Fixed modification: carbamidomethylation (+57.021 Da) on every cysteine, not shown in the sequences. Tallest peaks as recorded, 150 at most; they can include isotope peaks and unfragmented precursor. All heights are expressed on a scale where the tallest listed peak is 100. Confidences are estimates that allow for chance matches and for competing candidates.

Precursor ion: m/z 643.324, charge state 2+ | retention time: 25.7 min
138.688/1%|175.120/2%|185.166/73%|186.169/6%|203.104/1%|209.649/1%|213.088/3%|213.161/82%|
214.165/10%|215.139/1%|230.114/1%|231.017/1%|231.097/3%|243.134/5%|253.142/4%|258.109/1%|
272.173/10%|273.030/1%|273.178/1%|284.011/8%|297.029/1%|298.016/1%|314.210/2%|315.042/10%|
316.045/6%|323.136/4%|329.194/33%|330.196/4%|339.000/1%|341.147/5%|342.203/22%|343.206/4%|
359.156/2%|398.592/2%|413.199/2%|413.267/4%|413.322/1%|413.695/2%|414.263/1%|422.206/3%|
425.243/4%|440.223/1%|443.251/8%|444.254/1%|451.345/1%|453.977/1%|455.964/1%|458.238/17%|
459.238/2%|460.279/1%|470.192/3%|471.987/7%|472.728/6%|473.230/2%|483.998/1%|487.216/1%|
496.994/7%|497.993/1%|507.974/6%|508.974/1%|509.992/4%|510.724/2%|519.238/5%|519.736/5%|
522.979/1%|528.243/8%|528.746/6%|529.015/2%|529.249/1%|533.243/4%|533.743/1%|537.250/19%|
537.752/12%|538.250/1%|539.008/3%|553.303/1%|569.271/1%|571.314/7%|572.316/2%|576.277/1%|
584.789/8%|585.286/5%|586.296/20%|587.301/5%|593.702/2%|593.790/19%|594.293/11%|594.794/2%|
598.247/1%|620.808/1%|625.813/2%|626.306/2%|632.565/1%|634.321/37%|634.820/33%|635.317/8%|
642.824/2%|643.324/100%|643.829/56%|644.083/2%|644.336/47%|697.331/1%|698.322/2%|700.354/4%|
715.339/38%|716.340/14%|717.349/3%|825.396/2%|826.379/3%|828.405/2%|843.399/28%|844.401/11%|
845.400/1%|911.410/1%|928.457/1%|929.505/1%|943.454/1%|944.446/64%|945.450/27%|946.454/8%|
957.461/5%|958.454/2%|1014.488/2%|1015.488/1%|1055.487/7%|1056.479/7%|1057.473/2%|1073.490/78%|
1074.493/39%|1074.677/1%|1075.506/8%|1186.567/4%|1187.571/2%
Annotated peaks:
175.120	y1
185.166	a2
186.169	a2 iso1
203.104	int(ET-CO)
213.088	int(ET-H2O)
213.161	b2
214.165	b2 iso1
215.139	int(LE-CO)
230.114	int(TQ)
231.097	int(ET)
243.134	int(LE)
258.109	int(QE)
272.173	y2
273.178	y2 iso1
314.210	a3
329.194	y3
330.196	y3 iso1
341.147	int(ETQ-H2O)
342.203	b3
343.206	b3 iso1
359.156	int(ETQ)
413.199	y7-H2O++
422.206	y7++
425.243	b4-H2O
440.223	y4-H2O
443.251	b4
444.254	b4 iso1
458.238	y4
459.238	y4 iso1
472.728	y8++
473.230	y8++ iso1
487.216	int(TQEQ)
528.243	y9-H2O++
528.746	y9-H2O++ iso1
529.249	y9-H2O++ iso2
537.250	y9++
537.752	y9++ iso1
538.250	y9++ iso2
553.303	b5-H2O
569.271	y5-NH3
571.314	b5
572.316	b5 iso1
584.789	y10-H2O++
585.286	y10-H2O++ iso1
586.296	y5
587.301	y5 iso1
593.790	y10++
594.293	y10++ iso1
594.794	y10++ iso2
634.321	precursor-H2O++
634.820	precursor-H2O++ iso1
635.317	precursor-H2O++ iso2
643.324	precursor++
643.829	precursor++ iso1
644.336	precursor++ iso2
697.331	y6-H2O
700.354	b6
715.339	y6
716.340	y6 iso1
717.349	y6 iso2
825.396	y7-H2O
826.379	y7-NH3
828.405	b7
843.399	y7
844.401	y7 iso1
845.400	y7 iso2
944.446	y8
945.450	y8 iso1
946.454	y8 iso2
957.461	b8
1055.487	y9-H2O
1073.490	y9
1074.493	y9 iso1
1186.567	y10
1187.571	y10 iso1
Candidate: VLETQEQQ(+0.98)GPR
Match probability: 0.99
Mods: deamidation on Q8 | Formula: C53H88N16O21 | Monoisotopic mass: 1284.6310 Da | Taxon: Homo sapiens | Order not fixed by the main ion series: none

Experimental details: The sample was obtained from Homo sapiens. Cleavage enzyme: trypsin. For these spectra the fragmentation method was HCD.